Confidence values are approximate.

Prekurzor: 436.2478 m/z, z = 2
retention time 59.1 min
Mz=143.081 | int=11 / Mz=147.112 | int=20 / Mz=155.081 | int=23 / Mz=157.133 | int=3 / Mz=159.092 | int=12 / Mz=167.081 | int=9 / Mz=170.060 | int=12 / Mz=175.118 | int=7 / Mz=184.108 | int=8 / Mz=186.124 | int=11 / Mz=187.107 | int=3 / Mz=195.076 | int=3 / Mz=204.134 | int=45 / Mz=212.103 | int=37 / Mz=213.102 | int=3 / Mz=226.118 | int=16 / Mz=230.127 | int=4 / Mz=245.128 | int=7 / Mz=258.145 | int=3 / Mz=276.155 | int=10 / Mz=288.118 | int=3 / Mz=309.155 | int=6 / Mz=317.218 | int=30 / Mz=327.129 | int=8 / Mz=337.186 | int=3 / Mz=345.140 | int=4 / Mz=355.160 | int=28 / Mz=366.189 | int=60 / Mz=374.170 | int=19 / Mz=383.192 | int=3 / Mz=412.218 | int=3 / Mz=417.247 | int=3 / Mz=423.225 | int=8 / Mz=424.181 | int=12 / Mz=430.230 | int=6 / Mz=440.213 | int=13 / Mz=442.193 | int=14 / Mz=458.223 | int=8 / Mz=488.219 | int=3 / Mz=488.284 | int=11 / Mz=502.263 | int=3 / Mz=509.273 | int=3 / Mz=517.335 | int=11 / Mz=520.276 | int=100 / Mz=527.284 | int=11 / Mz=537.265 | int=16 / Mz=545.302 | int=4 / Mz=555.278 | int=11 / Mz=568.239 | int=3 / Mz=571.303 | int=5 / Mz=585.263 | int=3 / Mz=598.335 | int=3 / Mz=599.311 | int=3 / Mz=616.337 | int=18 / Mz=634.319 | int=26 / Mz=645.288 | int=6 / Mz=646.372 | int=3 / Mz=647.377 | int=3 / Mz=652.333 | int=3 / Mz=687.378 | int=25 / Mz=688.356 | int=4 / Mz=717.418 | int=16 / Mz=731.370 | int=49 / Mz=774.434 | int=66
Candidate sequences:
* PGAESIIGK: near certain
Modified residues: none
Chemical formula: C38H66N10O13
Calculated mass: 870.4811 Da
Precursor error: -0.0 ppm
Explained intensity: 39%
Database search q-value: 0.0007
Precursor neutral mass: 870.481 Da
Order not fixed by the main ion series: none
Fragment matches: 147.112 = y1 | 155.081 = b2 | 186.124 = y2-18 | 187.107 = y2-17 | 204.134 = y2 | 226.118 = b3 | 288.118 = int. AES | 317.218 = y3 | 345.140 = int. GAES | 355.160 = b4 | 424.181 = b5-18 | 442.193 = b5 | 517.335 = y5 | 527.284 = a6 | 537.265 = b6-18 | 555.278 = b6 | 646.372 = y6 | 717.418 = y7 | 774.434 = y8

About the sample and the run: The sample: organism: Bdellovibrio bacteriovorus; material: cells; extract: whole cell extract; method: Q Exactive, HCD, 120 min gradient. The peptides result from digestion with trypsin. Fragmented by HCD.